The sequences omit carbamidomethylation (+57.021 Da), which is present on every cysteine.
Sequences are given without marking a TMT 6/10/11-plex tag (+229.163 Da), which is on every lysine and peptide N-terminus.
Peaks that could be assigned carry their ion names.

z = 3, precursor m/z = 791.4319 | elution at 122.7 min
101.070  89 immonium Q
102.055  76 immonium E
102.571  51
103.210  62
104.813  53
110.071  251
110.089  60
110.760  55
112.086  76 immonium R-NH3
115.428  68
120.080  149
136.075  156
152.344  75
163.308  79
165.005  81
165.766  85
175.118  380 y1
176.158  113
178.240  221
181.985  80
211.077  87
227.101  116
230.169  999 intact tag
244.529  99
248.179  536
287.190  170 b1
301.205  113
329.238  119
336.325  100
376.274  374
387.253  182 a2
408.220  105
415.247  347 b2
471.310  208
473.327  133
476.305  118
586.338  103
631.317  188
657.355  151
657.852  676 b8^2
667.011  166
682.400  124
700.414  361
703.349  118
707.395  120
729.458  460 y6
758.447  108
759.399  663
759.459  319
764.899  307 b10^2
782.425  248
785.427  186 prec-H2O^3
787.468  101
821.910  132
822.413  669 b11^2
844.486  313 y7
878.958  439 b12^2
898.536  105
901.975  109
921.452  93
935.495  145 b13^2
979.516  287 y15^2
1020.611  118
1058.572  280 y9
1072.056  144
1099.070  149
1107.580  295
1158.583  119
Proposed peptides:
1. GQPSNKEDVDDLLSQLR (0.99)
Modifications: only the fixed ones
Intensity explained: 44%
From protein: Nucleoprotein TPR (TPR, A0ABI7WAT2)
Location: 1062-1078
Organism: Felis catus
Order not shown by the fragments: P3-D8, V9-D10, S14-L16

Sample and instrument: The sample was taken from Felis catus. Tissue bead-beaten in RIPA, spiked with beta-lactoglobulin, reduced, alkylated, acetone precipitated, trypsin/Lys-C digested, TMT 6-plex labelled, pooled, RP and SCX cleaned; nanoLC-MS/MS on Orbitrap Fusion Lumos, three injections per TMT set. The sample: material: kidney cortex. Digestion: trypsin. Data were collected on Orbitrap Fusion Lumos.